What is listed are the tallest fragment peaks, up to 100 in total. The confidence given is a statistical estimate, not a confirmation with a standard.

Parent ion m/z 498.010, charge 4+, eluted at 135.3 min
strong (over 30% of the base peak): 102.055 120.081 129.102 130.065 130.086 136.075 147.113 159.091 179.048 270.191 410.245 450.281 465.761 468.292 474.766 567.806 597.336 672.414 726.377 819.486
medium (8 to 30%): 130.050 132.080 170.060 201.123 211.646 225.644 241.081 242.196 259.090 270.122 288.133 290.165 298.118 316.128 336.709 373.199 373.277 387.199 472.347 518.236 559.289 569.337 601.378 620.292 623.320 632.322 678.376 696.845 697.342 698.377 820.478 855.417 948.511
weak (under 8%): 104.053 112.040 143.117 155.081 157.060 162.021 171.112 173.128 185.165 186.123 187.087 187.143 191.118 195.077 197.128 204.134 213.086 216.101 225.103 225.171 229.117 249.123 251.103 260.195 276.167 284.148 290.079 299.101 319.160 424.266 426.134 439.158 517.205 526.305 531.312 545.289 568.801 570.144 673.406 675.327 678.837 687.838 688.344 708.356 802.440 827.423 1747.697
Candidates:
  RLPTEEEWEFAARGGLK, 99%
Molecular formula: C89H137N25O27 | Calculated mass: 1988.0116 Da | Bond coverage: 11 of 16 | Protein: Inactive C-alpha-formylglycine-generating enzyme 2 (SUMF2, Q8NBJ7) | Protein positions: 162-178 | Neutral mass: 1988.011 Da | Order not shown by the fragments: R1-L2, P3-T4, A12-G15
Explained peaks: 102.055 E immonium | 120.081 F immonium | 129.102 y_1-H2O | 130.086 y_1-NH3 | 143.117 internal-GL-CO | 147.113 y_1 | 159.091 W immonium | 171.112 internal-GL | 225.644 b_4-H2O++ | 241.081 internal-EE-H2O | 242.196 a_2 | 259.090 internal-EE | 260.195 y_2 | 270.191 b_2 | 288.133 internal-EW-CO | 290.165 b_5-H2O++ | 298.118 internal-EW-H2O | 316.128 internal-EW | 336.709 y_7++ | 410.245 y_8++ | 450.281 b_4-H2O | 465.761 y_9-H2O++ | 468.292 b_4 | 474.766 y_9++ | 559.289 y_10-NH3++ | 567.806 y_10++ | 569.337 a_5 | 597.336 b_5 | 601.378 y_6 | 623.320 y_11-H2O++ | 632.322 y_11++ | 672.414 y_7 | 687.838 y_12-H2O++ | 688.344 y_12-NH3++ | 696.845 y_12++ | 697.342 y_12++ 13C | 698.377 a_6 | 708.356 b_6-H2O | 726.377 b_6 | 819.486 y_8 | 827.423 a_7 | 855.417 b_7

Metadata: Biological source: Homo sapiens. Sample conditions: material: colorectal tissue, microdissected cells (FFPE); clinical group: normal mucosa. The peptides result from digestion with trypsin. Spectra were acquired by HCD fragmentation.